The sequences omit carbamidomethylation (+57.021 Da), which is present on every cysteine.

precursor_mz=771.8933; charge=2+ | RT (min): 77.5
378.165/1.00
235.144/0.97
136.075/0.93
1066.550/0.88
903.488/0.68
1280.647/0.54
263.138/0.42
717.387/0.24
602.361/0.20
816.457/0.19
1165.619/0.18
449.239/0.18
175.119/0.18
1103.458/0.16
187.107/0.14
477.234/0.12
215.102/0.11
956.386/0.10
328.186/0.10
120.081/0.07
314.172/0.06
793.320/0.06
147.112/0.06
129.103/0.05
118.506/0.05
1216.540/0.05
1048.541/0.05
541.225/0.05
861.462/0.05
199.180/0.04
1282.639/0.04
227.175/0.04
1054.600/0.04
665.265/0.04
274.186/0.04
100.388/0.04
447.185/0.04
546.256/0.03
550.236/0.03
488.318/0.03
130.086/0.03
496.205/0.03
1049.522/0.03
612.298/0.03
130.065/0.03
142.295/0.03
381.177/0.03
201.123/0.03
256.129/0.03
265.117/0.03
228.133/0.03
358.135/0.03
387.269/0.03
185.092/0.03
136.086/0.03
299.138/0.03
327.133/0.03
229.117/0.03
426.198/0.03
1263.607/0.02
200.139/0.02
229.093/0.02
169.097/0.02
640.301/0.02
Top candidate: YVDVYSVDNTLVR, probability 0.99
PTMs: none | Molecular formula: C69H107N17O23 | Mass error: -0.3 ppm | Share of listed intensity explained: 81% | Bonds covered: 11 of 12 | Neutral mass: 1541.772 Da | Order not shown by the fragments: Y1-V2
Peak identities: 136.075 = Y immonium | 169.097 = internal SV-H2O | 175.119 = y1+ | 187.107 = internal SV | 215.102 = internal VD | 235.144 = a2+ | 263.138 = b2+ | 274.186 = y2+ | 314.172 = internal VDV | 378.165 = b3+ | 387.269 = y3+ | 449.239 = a4+ | 477.234 = b4+ | 488.318 = y4+ | 602.361 = y5+ | 612.298 = a5+ | 640.301 = b5+ | 717.387 = y6+ | 816.457 = y7+ | 903.488 = y8+ | 1048.541 = y9-H2O+ | 1049.522 = y9-NH3+ | 1066.550 = y9+ | 1165.619 = y10+ | 1280.647 = y11+

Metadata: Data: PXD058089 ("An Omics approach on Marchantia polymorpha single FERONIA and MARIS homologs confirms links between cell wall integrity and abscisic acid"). The biological source of the sample is Marchantia polymorpha. The sample: run type: fraction series; material: thallus with rhizoids; pooled conditions: Tak-1, Tak-2, Mpfer-1, Mpmri-1; extract: strong cation exchange fractionation; fraction: SCX fraction 5. Protein cleavage by trypsin. MS/MS on Q Exactive Plus, fragmentation by HCD.